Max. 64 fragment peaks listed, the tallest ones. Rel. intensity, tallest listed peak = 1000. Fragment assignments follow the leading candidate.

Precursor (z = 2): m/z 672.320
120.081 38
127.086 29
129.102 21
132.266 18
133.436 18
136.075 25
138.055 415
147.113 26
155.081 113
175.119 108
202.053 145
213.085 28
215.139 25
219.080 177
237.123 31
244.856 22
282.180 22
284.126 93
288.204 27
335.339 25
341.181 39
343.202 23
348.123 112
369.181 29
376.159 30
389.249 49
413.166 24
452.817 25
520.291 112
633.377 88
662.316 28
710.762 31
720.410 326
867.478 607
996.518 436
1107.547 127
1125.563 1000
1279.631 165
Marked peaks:
y1	175.119
y2	288.204
y3	389.249
y4	520.291
y5	633.377
y6	720.410
y7	867.478
y8	996.518
y9	1125.563
b2	219.080
b3	348.123
y9-H2O	1107.547
b2-CH4SO	155.081
b3-CH4SO	284.126
b4-CH4SO	413.166
int. TL	215.139
immonium F	120.081
Candidates, best first:
1. AM(ox)EEFSIMTLR | 99%
PTMs: oxidation on M2
Chemical formula: C57H94N14O19S2
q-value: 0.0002
Organism: Trichoplusia ni

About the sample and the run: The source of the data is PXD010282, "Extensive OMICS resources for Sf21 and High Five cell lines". The study covers Spodoptera frugiperda and Trichoplusia ni. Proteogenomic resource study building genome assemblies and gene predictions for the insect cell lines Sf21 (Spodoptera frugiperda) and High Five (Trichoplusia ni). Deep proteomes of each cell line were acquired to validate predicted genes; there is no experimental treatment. Recorded for this sample: strain: High Five; material: cells; extract: tryptic peptides, high pH reversed-phase prefractionated; method: MaxQuant Andromeda peak list, HCD FTMS. The proteins were cleaved with trypsin. Fragment peaks have been charge-reduced to 1+ wherever their charge could be determined.